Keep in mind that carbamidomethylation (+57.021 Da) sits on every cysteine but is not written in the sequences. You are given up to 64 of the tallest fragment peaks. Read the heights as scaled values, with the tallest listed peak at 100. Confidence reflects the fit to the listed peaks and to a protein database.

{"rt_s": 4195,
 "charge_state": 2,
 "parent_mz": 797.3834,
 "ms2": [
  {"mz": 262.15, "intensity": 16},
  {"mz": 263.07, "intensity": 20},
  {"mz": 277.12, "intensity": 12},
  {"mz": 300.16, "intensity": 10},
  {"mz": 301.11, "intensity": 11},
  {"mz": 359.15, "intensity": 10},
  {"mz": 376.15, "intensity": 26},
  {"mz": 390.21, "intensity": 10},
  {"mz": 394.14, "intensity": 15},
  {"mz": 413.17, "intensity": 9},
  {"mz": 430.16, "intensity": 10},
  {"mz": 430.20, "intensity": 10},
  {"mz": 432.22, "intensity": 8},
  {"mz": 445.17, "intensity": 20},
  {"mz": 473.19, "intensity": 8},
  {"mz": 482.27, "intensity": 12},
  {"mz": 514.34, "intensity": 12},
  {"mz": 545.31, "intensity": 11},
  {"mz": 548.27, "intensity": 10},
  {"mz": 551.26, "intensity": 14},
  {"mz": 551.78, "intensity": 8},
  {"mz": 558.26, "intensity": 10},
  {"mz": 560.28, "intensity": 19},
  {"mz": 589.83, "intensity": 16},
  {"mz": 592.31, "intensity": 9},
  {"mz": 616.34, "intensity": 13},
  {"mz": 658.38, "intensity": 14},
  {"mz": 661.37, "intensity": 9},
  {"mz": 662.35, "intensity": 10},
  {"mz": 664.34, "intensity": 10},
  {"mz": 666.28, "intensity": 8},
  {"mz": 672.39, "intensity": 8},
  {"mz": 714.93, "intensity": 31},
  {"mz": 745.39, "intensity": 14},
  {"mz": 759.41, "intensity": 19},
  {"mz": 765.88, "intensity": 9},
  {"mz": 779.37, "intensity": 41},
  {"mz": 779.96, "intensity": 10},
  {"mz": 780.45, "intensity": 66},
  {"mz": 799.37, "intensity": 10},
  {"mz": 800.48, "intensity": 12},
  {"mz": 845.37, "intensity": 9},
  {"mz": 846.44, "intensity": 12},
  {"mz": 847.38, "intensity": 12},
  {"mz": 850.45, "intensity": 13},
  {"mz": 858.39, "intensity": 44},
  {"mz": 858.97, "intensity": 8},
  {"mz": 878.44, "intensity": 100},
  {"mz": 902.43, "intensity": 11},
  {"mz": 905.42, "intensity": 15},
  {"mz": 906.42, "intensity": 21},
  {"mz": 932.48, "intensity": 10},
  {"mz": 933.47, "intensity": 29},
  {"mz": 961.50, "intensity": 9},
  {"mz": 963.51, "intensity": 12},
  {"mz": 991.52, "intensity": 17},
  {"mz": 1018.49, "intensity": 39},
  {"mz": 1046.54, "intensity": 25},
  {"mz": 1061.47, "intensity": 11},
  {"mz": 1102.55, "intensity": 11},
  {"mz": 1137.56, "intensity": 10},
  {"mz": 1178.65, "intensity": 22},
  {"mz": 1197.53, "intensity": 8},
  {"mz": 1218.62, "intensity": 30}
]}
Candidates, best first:
1) DM[Oxidation]LSILCEALDAAR: 99%
Modified residues: oxidation on M2
Elemental formula: C65H112N18O24S2
Monoisotopic mass: 1592.7538 Da
Explained intensity: 19%
Bond coverage: 8 of 13
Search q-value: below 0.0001
Neutral mass: 1592.752 Da
Residues whose order the peaks leave open: D1-M2, S4-I5, D11-R14
Peaks accounted for: 263.07 -> b2+; 376.15 -> b3+; 432.22 -> y4+; 445.17 -> b4-H2O+; 545.31 -> y5+; 558.26 -> b5-H2O+; 616.34 -> y6+; 745.39 -> y7+; 905.42 -> y8+; 1018.49 -> y9+; 1218.62 -> y11+

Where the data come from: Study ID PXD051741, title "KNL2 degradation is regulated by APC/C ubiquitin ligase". Species sampled: Arabidopsis thaliana. Sample details: extract: IgG bead affinity purification, in-gel tryptic digest. Enzyme: trypsin. Tandem mass spectra were obtained on maXis.